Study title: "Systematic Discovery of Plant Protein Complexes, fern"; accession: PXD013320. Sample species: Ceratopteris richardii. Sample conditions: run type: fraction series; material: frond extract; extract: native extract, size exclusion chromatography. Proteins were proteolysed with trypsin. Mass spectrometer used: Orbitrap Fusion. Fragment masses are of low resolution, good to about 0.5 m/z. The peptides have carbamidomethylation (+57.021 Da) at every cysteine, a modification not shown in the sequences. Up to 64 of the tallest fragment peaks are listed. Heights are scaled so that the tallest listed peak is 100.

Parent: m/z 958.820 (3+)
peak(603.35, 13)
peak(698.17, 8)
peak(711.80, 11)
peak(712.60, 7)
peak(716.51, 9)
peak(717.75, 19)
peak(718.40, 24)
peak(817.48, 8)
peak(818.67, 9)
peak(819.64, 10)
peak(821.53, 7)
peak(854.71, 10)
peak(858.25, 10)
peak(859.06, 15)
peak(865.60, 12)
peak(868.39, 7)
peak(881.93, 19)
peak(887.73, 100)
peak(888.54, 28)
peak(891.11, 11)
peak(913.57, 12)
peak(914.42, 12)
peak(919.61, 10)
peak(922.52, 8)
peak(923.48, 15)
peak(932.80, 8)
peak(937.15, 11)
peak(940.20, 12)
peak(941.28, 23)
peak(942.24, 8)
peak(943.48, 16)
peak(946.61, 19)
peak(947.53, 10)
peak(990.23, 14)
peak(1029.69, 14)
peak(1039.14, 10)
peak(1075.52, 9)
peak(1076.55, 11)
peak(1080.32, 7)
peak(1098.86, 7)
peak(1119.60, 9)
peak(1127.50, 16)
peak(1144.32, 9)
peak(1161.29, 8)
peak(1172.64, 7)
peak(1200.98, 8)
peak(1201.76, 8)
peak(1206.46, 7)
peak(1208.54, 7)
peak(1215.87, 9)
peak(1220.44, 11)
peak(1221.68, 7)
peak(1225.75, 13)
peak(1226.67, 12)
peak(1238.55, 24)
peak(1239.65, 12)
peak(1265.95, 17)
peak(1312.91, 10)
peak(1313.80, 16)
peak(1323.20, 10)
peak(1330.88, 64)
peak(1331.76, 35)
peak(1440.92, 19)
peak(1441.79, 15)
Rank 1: TIPLEIMVDGDKQPVYEETLEELGR [secure, 99%]
Modifications: none
Formula: C126H204N30O44S
Calculated monoisotopic mass: 2873.4368 Da
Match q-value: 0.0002
Protein match: peptidylprolyl isomerase (KP509_32G007000, A0A8T2QSX5)
Location: 357-381
Organism: Ceratopteris richardii
Ion assignments:
m/z 603.35: y5
m/z 716.51: y6
m/z 817.48: y7
m/z 946.61: y8
m/z 1075.52: y9
m/z 1238.55: y10
m/z 1039.14: y18 2+
m/z 1161.29: y20 2+
m/z 1225.75: y21 2+
m/z 1330.88: y23 2+
m/z 887.73: y23 3+
m/z 1440.92: b13
m/z 1029.69: b18 2+
m/z 1080.32: b19 2+
m/z 1265.95: b22 2+
m/z 947.53: y8 isotope
m/z 1239.65: y10 isotope
m/z 1441.79: b13 isotope